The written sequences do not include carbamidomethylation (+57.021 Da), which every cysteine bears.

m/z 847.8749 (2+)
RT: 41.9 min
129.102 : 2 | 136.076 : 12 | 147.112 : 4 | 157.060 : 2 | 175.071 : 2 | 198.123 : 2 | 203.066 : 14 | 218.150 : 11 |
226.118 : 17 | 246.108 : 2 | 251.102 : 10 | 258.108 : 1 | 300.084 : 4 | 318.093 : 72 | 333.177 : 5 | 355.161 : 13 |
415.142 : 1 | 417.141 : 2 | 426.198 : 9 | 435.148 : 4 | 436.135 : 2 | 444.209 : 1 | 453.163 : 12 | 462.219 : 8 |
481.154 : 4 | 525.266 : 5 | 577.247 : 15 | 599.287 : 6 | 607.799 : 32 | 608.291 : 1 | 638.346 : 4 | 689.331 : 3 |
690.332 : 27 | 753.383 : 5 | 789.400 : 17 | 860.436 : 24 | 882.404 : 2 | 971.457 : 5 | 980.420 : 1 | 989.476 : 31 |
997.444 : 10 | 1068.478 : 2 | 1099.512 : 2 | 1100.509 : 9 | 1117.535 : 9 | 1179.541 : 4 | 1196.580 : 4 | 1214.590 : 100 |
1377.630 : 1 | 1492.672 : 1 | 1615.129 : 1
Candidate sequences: {"SDDYPQEAVLDEDAK": "high"}
Modified residues: none; Molecular formula: C71H107N17O31; Calculated monoisotopic mass: 1693.7319 Da; Matched intensity: 87%; Species: Sordaria macrospora; Measured neutral mass: 1693.735 Da
Matched peaks:
- 129.102: y1-18
- 136.076: immonium Y
- 147.112: y1
- 175.071: a2
- 198.123: int(PQ-28)
- 203.066: b2
- 218.150: y2
- 226.118: int(PQ)
- 258.108: int(QE)
- 300.084: b3-18
- 318.093: b3
- 333.177: y3
- 355.161: int(PQE)
- 426.198: int(PQEA)
- 444.209: y4-18
- 453.163: a4
- 462.219: y4
- 481.154: b4
- 525.266: int(PQEAV)
- 577.247: y5
- 599.287: y11-17^2+
- 607.799: y11^2+
- 689.331: y12^2+
- 690.332: y6
- 789.400: y7
- 860.436: y8
- 989.476: y9
- 1117.535: y10
- 1196.580: y11-18
- 1214.590: y11
- 1492.672: y13

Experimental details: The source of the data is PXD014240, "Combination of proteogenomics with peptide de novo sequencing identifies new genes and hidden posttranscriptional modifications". Derived from Sordaria macrospora. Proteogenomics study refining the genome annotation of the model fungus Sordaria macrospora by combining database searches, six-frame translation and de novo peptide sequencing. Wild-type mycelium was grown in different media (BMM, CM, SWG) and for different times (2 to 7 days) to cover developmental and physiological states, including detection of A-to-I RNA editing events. Experimental condition: strain: R19027 (wild type); genotype: wild type; genome: PRJNA391581; material: mycelium; time: 7 days; medium: BMM liquid medium; method: trypsin digestion, pH 8. Cleavage enzyme: trypsin.